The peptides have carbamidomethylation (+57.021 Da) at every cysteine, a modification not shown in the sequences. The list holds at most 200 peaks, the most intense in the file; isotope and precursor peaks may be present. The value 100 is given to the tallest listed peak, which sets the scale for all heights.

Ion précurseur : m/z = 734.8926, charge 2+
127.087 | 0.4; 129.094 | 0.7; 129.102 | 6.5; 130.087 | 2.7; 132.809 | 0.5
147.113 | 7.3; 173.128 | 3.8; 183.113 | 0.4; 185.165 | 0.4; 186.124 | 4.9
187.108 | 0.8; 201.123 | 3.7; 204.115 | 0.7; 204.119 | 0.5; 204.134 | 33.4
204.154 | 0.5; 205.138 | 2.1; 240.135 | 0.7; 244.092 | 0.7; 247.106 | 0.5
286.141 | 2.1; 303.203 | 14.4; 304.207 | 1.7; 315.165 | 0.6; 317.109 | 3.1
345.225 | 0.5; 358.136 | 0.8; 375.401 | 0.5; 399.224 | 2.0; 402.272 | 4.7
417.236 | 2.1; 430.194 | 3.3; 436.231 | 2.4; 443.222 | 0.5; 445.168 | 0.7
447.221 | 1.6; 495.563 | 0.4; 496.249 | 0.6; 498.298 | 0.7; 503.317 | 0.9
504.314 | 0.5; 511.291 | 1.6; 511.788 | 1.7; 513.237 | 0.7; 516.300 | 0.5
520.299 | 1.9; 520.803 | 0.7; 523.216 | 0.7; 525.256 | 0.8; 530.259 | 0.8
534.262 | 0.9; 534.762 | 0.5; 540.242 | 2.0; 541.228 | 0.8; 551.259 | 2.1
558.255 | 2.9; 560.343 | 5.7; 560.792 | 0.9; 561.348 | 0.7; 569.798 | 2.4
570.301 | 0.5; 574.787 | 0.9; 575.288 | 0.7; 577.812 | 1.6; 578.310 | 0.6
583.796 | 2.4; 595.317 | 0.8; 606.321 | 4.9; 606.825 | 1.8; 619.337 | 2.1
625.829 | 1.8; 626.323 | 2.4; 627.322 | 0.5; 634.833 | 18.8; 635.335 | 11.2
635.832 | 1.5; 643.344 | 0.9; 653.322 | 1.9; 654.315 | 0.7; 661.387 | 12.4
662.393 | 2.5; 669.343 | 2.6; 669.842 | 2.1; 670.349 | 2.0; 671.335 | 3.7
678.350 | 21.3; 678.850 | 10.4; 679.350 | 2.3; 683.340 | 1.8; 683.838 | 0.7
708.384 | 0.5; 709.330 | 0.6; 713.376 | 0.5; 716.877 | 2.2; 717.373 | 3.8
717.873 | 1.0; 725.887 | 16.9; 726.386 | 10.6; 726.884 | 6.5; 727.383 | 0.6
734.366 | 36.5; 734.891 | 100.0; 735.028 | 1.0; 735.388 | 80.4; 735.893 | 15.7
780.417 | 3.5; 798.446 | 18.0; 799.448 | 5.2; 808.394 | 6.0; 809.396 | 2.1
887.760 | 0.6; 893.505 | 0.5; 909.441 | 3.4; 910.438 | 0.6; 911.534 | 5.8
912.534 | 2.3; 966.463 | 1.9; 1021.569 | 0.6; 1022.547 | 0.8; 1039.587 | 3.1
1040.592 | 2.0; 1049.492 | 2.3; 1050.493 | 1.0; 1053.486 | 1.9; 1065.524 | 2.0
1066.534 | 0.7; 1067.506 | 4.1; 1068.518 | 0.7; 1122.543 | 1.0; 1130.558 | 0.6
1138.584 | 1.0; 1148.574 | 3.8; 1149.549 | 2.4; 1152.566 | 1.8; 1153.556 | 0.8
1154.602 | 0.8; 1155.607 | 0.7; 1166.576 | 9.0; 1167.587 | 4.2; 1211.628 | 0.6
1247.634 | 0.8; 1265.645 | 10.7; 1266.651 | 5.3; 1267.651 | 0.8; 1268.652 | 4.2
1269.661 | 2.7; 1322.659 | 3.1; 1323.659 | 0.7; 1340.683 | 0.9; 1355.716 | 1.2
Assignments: y1-18 (129.102); y1-17 (130.087); y1 (147.113); a2 (173.128); b2-18 (183.113); y2-18 (186.124); y2-17 (187.108); b2 (201.123); y2 (204.134); y2 13C (205.138); b3-18 (240.135); internal-DQ (244.092); y3 (303.203); y3 13C (304.207); b4 (315.165); internal-SGGD (317.109); internal-GGDQ (358.136); y4 (402.272); b5 (430.194); y5 (503.317); y10-18^2 (511.291); y10-17^2 (511.788); y10^2 (520.299); y10^2 13C (520.803); b11-18^2 (525.256); a6 (530.259); b11^2 (534.262); b11^2 13C (534.762); b6-18 (540.242); b6-17 (541.228); b6 (558.255); y6 (560.343); y6 13C (561.348); b12-18^2 (574.787); b12-18^2 13C (575.288); y11^2 (577.812); y11^2 13C (578.310); b12^2 (583.796); y12^2 (606.321); y12^2 13C (606.825); y13-18^2 (625.829); y13-17^2 (626.323); y13^2 (634.833); y13^2 13C (635.335); y13^2 13C2 (635.832); a7 (643.344); b7-18 (653.322); b7-17 (654.315); y7 (661.387); y7 13C (662.393); y14-18^2 (669.343); y14-18^2 13C (669.842); y14-18^2 13C2 (670.349); b7 (671.335); y14^2 (678.350); y14^2 13C (678.850); y14^2 13C2 (679.350); precursor-18^2 (725.887); precursor-18^2 13C (726.386); precursor-18^2 13C2 (726.884); precursor-18^2 13C3 (727.383); precursor^2 (734.891); precursor^2 13C (735.388); precursor^2 13C2 (735.893); y8 (798.446); y8 13C (799.448); b8 (808.394); b8 13C (809.396); b9 (909.441); b9 13C (910.438); y9 (911.534); y9 13C (912.534); b10 (966.463); y10-18 (1021.569); y10-17 (1022.547); y10 (1039.587); y10 13C (1040.592); b11-18 (1049.492); b11-18 13C (1050.493); b11 (1067.506); b11 13C (1068.518); a12 (1138.584); b12-18 (1148.574); b12-17 (1149.549); y11 (1154.602); y11 13C (1155.607); b12 (1166.576); b12 13C (1167.587); y12 (1211.628); b13-18 (1247.634); b13 (1265.645); b13 13C (1266.651); b13 13C2 (1267.651); y13 (1268.652); y13 13C (1269.661); b14 (1322.659); b14 13C (1323.659)
Proposed sequence: LSGGDQLHTGTVVGK - 0.99
Modified residues: none; Share of listed intensity explained: 86%; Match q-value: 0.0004; Neutral mass: 1467.771 Da; Residues the ladder does not order: none

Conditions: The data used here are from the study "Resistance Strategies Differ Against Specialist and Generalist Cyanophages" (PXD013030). Experimental condition: organism: Synechococcus; treatment: cyanophage infection. Proteins were subjected to digestion with trypsin. Mass spectrometer: Q Exactive. Fragmentation method: HCD.